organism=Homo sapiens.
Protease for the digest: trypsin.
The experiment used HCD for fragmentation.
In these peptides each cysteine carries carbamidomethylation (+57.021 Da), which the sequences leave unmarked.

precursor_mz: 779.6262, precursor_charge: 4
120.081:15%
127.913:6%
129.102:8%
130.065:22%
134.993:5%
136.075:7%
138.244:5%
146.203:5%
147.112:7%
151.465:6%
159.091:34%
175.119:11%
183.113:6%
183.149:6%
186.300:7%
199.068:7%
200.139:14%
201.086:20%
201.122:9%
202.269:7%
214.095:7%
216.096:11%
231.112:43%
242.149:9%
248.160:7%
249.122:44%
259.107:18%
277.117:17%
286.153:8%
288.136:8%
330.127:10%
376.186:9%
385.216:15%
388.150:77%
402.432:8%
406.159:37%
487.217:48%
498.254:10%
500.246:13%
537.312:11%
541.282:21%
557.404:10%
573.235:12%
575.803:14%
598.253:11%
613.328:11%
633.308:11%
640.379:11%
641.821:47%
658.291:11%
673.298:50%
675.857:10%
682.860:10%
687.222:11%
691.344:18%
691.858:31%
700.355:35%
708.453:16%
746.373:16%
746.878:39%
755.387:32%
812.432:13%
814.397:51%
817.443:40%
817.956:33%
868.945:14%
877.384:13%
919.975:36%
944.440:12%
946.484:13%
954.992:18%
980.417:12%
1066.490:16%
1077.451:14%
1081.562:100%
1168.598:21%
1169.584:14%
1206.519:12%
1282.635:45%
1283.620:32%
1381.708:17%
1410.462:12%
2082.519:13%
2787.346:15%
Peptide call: EFEVWWAEEATNLQVNSPAVNSLDHTK as its M+1 isotope
Match confidence: probable
Formula: C139H204N36O46
Calculated monoisotopic mass: 3113.4730 Da
Bonds covered: 18 of 26
Residues the ladder does not order: E1-F2, V4-W6, A7-E8, A10-T11, N12-L13, P18-V20
Peak identities: y1 at 147.112, y2 at 248.160, y3 at 385.216, y4 at 500.246, y5 at 613.328, y6 at 700.355, y7 at 814.397, y10 at 1081.562, y10++ at 541.282, y11 at 1168.598, y12 at 1282.635, y12++ at 641.821, y13 at 1381.708, y13++ at 691.344, y14++ at 755.387, y16++ at 868.945, y18++ at 954.992, b2 at 277.117, b3 at 406.159, b6 at 877.384, b8 at 1077.451, b9 at 1206.519, y1-H2O at 129.102, y11-H2O++ at 575.803, y12-NH3++ at 633.308, y14-H2O++ at 746.373, y14-NH3++ at 746.878, y18-NH3++ at 946.484, b2-H2O at 259.107, b3-H2O at 388.150, b4-H2O at 487.217, b5-H2O at 673.298, a2 at 249.122, internal SL-H2O at 183.113, internal AE at 201.086, internal SL at 201.122, internal TN at 216.096, internal LQ at 242.149, internal VW at 286.153, internal AEE at 330.127, internal FEV at 376.186, immonium F at 120.081, immonium W at 159.091